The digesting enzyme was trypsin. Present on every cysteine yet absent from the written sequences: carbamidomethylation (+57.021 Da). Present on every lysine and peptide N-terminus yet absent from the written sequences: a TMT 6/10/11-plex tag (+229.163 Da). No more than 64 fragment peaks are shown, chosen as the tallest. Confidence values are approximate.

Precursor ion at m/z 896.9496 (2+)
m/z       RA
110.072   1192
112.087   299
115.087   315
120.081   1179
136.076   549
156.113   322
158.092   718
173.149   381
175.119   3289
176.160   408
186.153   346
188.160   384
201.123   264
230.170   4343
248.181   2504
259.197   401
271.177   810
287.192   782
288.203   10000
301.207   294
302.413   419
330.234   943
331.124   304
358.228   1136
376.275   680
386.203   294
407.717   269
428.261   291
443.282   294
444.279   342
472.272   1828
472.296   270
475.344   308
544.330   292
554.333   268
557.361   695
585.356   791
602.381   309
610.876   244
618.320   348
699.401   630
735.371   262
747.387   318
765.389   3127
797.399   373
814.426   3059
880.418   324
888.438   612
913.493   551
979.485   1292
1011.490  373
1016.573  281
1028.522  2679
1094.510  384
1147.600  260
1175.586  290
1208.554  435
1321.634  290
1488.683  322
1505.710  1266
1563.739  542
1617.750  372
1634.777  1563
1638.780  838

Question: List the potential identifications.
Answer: GANLNDVDFSGADLR
Confidence: 99%

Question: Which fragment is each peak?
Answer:
y2: 288.203
whole tag: 230.170
y1: 175.119
y7: 765.389
b6: 814.426
b8: 1028.522
b3: 472.272
y9: 979.485
b13: 1505.710
imm F: 120.081
b2: 358.228
a2: 330.234
y2-NH3: 271.177
b4: 585.356
b1: 287.192
y1-NH3: 158.092
a4: 557.361
b5: 699.401
precursor-NH3²⁺: 888.438
b7: 913.493
y11: 1208.554
a1: 259.197
y10: 1094.510
b6-NH3: 797.399
b8-NH3: 1011.490
y6: 618.320
a3: 444.279
y8: 880.418
b13-NH3: 1488.683
int SGAD: 331.124
imm R-NH3: 112.087
y3-NH3: 386.203
y12: 1321.634
b9: 1175.586
a9: 1147.600

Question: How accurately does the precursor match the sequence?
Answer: Calc. m/z 896.9550, error -6.0 ppm.

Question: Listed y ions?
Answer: y1, y2, y6, y7, y8, y9, y10, y11 and y12.

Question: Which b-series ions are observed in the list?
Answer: b1, b2, b3, b4, b5, b6, b7, b8, b9 and b13.

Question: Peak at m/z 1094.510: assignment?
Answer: The identity of the m/z 1094.510 peak is y10: the last 10 residues (DVDFSGADLR), charge 1+.